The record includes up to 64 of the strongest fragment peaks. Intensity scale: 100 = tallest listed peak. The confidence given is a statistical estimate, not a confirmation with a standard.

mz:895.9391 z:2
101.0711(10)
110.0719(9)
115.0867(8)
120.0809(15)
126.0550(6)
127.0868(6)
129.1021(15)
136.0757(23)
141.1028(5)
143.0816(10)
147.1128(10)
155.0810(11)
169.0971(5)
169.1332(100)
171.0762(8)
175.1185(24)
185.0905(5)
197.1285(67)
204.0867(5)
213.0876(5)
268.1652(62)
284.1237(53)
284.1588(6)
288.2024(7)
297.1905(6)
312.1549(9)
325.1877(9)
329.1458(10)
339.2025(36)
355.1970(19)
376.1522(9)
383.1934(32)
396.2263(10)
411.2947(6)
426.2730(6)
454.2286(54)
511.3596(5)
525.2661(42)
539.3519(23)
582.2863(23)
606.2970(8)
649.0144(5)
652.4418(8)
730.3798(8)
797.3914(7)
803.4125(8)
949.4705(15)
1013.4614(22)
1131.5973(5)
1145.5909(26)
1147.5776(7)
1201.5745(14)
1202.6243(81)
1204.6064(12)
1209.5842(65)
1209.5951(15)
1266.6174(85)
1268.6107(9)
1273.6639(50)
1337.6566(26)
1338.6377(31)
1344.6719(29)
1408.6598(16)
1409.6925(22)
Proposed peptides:
1. ADPVAAGPVSEM(ox)FNTIR (0.99)
Molecular formula: C77H123N21O26S | Calculated monoisotopic mass: 1789.8669 Da | Intensity explained: 47% | Cleavages seen: 9 of 16 | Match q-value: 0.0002 | From protein: Hydroxysteroid dehydrogenase-like protein 2 (hsdl2, Q6P5L8) | Species: Danio rerio
Annotated peaks: 120.0809: F immonium; 175.1185: y1; 268.1652: int PVA; 284.1237: b3; 284.1588: int PVS; 288.2024: y2; 312.1549: int DPV; 325.1877: int AGPV; 339.2025: int PVAA; 355.1970: a4; 383.1934: b4; 396.2263: int PVAAG; 454.2286: b5; 525.2661: b6; 582.2863: b7; 797.3914: y6; 949.4705: y8-CH4SO; 1013.4614: y8; 1145.5909: y10-CH4SO; 1209.5951: y10; 1266.6174: y11; 1337.6566: y12; 1338.6377: b14-CH4SO

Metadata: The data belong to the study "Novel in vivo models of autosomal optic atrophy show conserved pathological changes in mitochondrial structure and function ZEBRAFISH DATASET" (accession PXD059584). In terms of species, the sample is from Danio rerio. Conditions of this sample: material: larval heads. Protease used: trypsin. The mass spectrometer was Q Exactive. Fragments with a clear isotope pattern were recalculated as singly charged ions.